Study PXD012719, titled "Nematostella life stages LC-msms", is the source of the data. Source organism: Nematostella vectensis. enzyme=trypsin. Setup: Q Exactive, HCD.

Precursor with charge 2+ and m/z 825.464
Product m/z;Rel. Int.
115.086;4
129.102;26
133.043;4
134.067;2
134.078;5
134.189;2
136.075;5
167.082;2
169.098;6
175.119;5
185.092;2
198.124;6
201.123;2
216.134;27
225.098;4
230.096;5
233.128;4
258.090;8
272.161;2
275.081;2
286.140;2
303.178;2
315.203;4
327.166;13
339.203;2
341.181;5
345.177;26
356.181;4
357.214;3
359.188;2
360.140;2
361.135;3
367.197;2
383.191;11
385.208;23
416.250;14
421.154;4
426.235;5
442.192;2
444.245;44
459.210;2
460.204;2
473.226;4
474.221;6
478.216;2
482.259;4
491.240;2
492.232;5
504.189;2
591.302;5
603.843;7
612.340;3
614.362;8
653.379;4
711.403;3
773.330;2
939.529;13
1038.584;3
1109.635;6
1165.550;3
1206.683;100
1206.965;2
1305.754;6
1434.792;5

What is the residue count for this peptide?
The peptide is 15 residues long.

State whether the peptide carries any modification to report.
No modifications to list.

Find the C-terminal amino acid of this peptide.
R (arginine).

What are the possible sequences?
- SKEVPAVDPLPTIQR: secure

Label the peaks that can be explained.
169.098: int. PA | 175.119: y1 | 198.124: b2-H2O | 216.134: b2 | 286.140: int. AVD | 303.178: y2 | 327.166: b3-H2O | 339.203: int. KEV-H2O | 345.177: b3 | 357.214: int. KEV | 383.191: int. PAVD | 416.250: a4 | 426.235: b4-H2O | 444.245: b4 | 603.843: y11^2 | 612.340: b6 | 614.362: y5 | 653.379: y12^2 | 711.403: b7 | 939.529: y8 | 1038.584: y9 | 1109.635: y10 | 1206.683: y11 | 1305.754: y12 | 1434.792: y13

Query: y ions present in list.
y1, y2, y5, y8, y9, y10, y11, y12 and y13.